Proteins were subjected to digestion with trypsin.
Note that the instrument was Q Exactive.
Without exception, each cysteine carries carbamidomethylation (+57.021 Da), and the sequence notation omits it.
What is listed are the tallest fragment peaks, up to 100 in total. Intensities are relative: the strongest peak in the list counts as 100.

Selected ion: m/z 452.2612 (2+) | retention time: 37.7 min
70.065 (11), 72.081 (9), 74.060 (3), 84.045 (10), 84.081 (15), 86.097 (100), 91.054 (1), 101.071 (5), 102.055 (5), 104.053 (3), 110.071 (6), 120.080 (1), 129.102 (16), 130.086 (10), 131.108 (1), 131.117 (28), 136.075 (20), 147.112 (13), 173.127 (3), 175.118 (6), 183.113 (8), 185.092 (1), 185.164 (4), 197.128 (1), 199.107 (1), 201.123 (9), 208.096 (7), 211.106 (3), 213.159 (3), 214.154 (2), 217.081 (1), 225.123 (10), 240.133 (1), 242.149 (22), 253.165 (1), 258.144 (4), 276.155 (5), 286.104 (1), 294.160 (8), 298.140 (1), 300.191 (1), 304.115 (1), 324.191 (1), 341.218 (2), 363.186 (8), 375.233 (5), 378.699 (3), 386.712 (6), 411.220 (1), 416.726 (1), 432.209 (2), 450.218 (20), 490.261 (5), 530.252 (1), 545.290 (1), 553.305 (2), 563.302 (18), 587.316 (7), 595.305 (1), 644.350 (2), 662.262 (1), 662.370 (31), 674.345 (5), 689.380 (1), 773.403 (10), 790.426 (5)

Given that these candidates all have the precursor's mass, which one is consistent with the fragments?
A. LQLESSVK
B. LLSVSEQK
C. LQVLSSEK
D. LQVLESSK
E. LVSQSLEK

The answer is LQVLSSEK, option C. Matches among the b and y ions: 4 for A, 2 for B, 9 for C, 7 for D and 5 for E.

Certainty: very high
Identified fragments: 86.097: imm(L/I), 662.370: y6, 242.149: b2, 450.218: y4, 563.302: y5, 129.102: y1-H2O, 84.081: imm(K-NH3), 147.112: y1, 225.123: b2-NH3, 773.403: y7-NH3, 84.045: imm(E-H2O), 130.086: y1-NH3, 201.123: internal LS, 72.081: imm(V), 183.113: internal LS-H2O, 363.186: y3, 386.712: y7-H2O(2+), 276.155: y2, 102.055: imm(E), 790.426: y7, 101.071: imm(Q), 185.164: internal VL-CO, 258.144: y2-H2O, 213.159: internal VL, 173.127: internal LS-CO, 341.218: b3, 432.209: y4-H2O, 214.154: a2, 286.104: internal SSE-H2O, 217.081: internal SE, 304.115: internal SSE, 545.290: y5-H2O, 300.191: internal VLS, 324.191: b3-NH3